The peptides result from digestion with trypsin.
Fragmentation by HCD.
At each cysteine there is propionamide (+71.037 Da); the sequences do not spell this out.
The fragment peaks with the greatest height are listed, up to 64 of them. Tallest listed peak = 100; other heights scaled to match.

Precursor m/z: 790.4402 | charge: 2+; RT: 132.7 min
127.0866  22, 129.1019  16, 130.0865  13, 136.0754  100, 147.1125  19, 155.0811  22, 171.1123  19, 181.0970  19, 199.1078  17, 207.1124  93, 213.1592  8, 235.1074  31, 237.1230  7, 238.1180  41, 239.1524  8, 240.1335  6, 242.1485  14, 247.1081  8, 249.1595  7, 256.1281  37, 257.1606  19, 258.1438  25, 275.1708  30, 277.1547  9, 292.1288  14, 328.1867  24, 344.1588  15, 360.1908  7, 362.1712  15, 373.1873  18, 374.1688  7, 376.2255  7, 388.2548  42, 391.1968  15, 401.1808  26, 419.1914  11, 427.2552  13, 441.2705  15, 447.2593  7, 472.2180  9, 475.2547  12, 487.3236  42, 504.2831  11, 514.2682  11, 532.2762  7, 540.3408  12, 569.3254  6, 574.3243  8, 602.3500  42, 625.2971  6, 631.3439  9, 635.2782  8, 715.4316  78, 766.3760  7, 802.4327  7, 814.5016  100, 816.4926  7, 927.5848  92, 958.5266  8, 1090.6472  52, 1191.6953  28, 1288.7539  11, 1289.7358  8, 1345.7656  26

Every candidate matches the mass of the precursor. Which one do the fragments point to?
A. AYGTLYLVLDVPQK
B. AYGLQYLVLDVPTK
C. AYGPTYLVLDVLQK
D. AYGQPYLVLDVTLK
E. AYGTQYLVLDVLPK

C - AYGPTYLVLDVLQK. Matching b and y ions: 6 for A, 5 for B, 15 for C, 5 for D and 5 for E.

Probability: 99%
Fragment assignments: int(GP-CO) (127.0866); y1-H2O (129.1019); y1-NH3 (130.0865); Imm-Y (136.0754); y1 (147.1125); int(GP) (155.0811); int(PT-CO) (171.1123); int(PT-H2O) (181.0970); int(PT) (199.1078); a2 (207.1124); int(LV) (213.1592); b2 (235.1074); int(GPT-H2O) (238.1180); int(LQ) (242.1485); int(YL-CO) (249.1595); int(GPT) (256.1281); y2-H2O (257.1606); y2-NH3 (258.1438); y2 (275.1708); int(YL) (277.1547); b3 (292.1288); int(VLD) (328.1867); int(PTY-H2O) (344.1588); int(PTY) (362.1712); int(YLV) (376.2255); y3 (388.2548); int(YGPT) (419.1914); int(VLDV) (427.2552); int(LVLD) (441.2705); b5-H2O (472.2180); int(PTYL) (475.2547); y4 (487.3236); int(PTYLV) (574.3243); y5 (602.3500); b6-H2O (635.2782); y6 (715.4316); b7 (766.3760); y7 (814.5016); y8 (927.5848); y9 (1090.6472); y10 (1191.6953); y11 (1288.7539); y12 (1345.7656)